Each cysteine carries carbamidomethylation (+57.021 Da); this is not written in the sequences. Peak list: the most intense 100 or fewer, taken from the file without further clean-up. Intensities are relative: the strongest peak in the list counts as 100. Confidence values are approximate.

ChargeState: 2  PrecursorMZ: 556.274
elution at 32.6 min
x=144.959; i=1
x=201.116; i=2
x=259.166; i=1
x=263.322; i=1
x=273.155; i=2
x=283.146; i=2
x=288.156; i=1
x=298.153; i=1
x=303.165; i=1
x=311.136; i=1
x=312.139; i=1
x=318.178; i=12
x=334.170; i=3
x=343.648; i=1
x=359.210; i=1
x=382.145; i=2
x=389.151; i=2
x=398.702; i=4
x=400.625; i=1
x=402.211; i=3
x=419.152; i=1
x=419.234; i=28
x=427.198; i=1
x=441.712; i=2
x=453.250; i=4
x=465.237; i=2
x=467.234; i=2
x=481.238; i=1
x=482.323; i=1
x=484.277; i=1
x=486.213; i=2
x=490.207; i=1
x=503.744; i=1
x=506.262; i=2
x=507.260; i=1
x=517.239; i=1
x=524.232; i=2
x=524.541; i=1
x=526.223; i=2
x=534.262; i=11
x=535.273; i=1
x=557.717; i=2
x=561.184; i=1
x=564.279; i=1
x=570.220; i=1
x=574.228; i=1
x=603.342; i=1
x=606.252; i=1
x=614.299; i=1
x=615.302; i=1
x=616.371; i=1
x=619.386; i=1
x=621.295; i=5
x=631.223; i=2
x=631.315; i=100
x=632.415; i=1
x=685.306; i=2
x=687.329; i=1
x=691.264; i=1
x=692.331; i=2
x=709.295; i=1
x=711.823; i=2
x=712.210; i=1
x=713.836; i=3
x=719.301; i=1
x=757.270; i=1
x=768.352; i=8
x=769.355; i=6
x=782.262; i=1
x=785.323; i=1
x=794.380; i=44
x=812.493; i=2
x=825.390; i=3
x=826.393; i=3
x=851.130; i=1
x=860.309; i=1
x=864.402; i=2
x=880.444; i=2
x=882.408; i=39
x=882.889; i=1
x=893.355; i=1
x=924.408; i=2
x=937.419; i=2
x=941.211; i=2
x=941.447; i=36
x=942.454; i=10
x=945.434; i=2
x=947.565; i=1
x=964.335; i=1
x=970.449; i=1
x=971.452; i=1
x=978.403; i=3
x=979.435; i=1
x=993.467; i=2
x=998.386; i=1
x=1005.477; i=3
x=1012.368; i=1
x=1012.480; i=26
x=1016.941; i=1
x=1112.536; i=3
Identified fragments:
y3+ +PFR 419.234
y4+ +D 534.262
y5+ +P 631.315
y6+ +Y 794.380
y7+ +F 941.447
y8+ +A 1012.480
b3+ +VAF 318.178
b4+ +Y 481.238
y3-NH3+ 402.211
y4-NH3+ 517.239
y5-NH3+ 614.299
y7-NH3+ 924.408
int. FY 311.136
y5-NH3+ iso1 615.302
y7+ iso1 942.454
Peptide call: VAFYPDPFR (very strong)
Modifications: none; Calculated mass: 1110.5498 Da; Share of listed intensity explained: 60%; Bond coverage: 6 of 8; Taxon: Periconia digitata; Neutral mass: 1110.533 Da; Termini: one end was not made by the enzyme; Residues the ladder does not order: P7-R9

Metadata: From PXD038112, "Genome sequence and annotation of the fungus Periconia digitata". The material is from Periconia digitata. Recorded for this sample: strain: Y3 (CNCM I-4278); material: mycelium. Digestion: trypsin. Instrument: timsTOF Pro.